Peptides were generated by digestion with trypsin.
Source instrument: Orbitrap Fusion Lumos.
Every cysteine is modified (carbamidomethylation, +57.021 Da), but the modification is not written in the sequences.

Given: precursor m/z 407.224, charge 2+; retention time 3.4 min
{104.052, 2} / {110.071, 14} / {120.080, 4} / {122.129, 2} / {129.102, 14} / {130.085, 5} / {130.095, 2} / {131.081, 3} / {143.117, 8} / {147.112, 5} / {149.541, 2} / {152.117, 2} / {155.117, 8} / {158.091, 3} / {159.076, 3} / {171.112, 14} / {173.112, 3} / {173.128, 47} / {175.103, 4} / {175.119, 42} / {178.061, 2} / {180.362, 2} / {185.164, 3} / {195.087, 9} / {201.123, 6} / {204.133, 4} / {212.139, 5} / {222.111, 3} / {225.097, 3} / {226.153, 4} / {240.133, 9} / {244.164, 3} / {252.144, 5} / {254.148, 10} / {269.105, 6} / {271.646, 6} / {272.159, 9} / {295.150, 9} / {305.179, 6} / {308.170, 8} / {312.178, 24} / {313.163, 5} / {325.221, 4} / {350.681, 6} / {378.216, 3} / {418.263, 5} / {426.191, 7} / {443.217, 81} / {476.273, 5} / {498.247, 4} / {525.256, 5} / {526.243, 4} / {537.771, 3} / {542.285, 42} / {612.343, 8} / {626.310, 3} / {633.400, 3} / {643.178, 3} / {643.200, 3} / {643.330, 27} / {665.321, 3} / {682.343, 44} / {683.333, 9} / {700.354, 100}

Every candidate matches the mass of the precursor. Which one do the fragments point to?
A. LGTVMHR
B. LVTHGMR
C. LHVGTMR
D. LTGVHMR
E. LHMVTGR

Choice A, LGTVMHR.

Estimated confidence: 99%
What each peak is: 104.052 = imm(M) | 110.071 = imm(H) | 131.081 = internal GT-CO | 143.117 = a2 | 158.091 = y1-NH3 | 159.076 = internal GT | 171.112 = b2 | 173.128 = internal TV-CO | 175.119 = y1 | 201.123 = internal TV | 244.164 = a3 | 254.148 = b3-H2O | 269.105 = internal MH | 271.646 = y4^2 | 272.159 = b3 | 295.150 = y2-NH3 | 312.178 = y2 | 313.163 = y5-H2O^2 | 350.681 = y6^2 | 426.191 = y3-NH3 | 443.217 = y3 | 525.256 = y4-NH3 | 542.285 = y4 | 626.310 = y5-NH3 | 643.330 = y5 | 682.343 = y6-H2O | 683.333 = y6-NH3 | 700.354 = y6